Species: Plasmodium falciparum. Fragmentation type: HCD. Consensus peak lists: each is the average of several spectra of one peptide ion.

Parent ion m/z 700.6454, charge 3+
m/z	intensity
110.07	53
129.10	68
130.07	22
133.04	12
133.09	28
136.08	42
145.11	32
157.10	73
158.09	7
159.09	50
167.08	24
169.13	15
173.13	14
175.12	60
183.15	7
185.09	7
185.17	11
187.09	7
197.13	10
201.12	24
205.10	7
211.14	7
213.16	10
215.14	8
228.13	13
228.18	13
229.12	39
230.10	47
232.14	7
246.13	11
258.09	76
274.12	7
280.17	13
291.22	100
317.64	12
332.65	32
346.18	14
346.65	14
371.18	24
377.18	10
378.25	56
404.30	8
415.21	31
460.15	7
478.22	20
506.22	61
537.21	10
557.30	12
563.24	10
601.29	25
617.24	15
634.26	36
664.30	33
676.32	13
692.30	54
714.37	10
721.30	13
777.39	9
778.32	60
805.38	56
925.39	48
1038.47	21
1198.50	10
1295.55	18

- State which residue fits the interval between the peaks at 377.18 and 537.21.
  That is a gap of 160.03, so it matches cysteine (C) with carbamidomethylation (residue mass 160.03).

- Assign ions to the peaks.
  immonium C(cam) (133.04), cleaved tag (145.11), y1-NH3 (158.09), immonium W (159.09), y1 (175.12), b1 (232.14), y5²⁺ (317.64), b2 (346.18), int. LPC(+57.02) (371.18), y3 (377.18), int. PC(+57.02)SD (460.15), a3 (478.22), b3 (506.22), y4 (537.21), y5-NH3 (617.24), y5 (634.26), a4 (664.30), b4 (692.30), y6 (721.30), a5 (777.39), y7 (778.32), b5 (805.38), y8 (925.39), y9 (1038.47), y10 (1198.50), y11 (1295.55)

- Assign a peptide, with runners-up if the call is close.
  (+144.10)-SNC(+57.02)WLPC(+57.02)LFGSPC(+57.02)SDR [almost certain, 99%]

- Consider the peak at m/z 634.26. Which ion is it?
  The signal at m/z 634.26 corresponds to y5, namely the last 5 residues (PCSDR), charge 1+.

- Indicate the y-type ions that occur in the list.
  y1, y3, y4, y5, y6, y7, y8, y9, y10 and y11.

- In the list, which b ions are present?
  b1, b2, b3, b4 and b5.